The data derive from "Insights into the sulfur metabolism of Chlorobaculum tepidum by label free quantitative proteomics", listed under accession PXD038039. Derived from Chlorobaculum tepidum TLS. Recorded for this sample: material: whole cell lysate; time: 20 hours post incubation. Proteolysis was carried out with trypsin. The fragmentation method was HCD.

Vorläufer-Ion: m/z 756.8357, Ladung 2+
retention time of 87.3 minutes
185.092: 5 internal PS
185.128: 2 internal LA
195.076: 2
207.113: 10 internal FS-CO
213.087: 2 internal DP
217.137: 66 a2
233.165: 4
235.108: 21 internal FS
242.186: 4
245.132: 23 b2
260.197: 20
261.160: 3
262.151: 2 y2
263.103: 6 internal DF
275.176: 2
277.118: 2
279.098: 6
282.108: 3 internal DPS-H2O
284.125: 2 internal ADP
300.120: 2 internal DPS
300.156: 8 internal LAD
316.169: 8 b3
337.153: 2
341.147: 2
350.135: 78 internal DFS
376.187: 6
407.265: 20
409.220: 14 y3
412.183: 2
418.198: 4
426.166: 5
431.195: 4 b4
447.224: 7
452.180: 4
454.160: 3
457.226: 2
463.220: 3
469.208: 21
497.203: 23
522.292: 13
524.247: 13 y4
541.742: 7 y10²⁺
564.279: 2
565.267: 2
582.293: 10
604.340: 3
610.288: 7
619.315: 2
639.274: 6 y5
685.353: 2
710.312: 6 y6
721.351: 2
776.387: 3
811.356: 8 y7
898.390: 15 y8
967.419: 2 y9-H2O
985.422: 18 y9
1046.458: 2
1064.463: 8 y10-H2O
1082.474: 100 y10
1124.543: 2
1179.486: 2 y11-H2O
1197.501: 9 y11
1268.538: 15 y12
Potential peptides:
#1 MLADPSSTADDFSR (firm)
Modifications: none
Error: +0.4 ppm
Intensity explained: 70%
Backbone bonds with an ion: 11 of 13
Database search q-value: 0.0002
Source protein: Riboflavin biosynthesis protein RibBA (ribBA, Q8KC35)
Taxon: Chlorobaculum tepidum
Measured neutral mass: 1511.657 Da
Stretches of unproven order: M1-L2, S13-R14